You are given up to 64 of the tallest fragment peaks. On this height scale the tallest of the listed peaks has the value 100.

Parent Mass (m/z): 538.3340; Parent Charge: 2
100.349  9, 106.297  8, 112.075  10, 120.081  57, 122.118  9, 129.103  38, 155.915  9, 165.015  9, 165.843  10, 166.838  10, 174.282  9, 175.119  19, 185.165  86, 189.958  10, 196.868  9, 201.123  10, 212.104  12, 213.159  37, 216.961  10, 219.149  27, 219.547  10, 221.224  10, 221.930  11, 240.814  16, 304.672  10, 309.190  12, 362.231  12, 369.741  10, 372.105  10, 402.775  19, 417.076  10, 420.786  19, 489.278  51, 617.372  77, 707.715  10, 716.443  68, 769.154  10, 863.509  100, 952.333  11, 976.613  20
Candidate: VIFVKSVQR
Estimated probability: 99%
Mods: none | Molecular formula: C50H86N14O12 | Monoisotopic mass: 1074.6550 Da | Error: -1.4 ppm | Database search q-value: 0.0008 | Protein's organism: Homo sapiens | Measured neutral mass: 1074.653 Da
Peak identities:
y1: 175.119
y4: 489.278
y5: 617.372
y5++: 309.190
y6: 716.443
y7: 863.509
b2: 213.159
a2: 185.165
immonium F: 120.081

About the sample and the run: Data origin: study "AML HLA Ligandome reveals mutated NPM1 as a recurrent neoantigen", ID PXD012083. The sample was taken from Homo sapiens. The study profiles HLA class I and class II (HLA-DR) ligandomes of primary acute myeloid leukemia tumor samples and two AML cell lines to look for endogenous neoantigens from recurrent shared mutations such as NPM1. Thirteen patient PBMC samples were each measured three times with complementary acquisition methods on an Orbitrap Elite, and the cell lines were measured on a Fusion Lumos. Recorded for this sample: material: peripheral blood mononuclear cells; clinical group: acute myeloid leukemia; extract: HLA-bound peptides (immunoprecipitation). No protease step here; the peptides were measured undigested. Fragmented using HCD.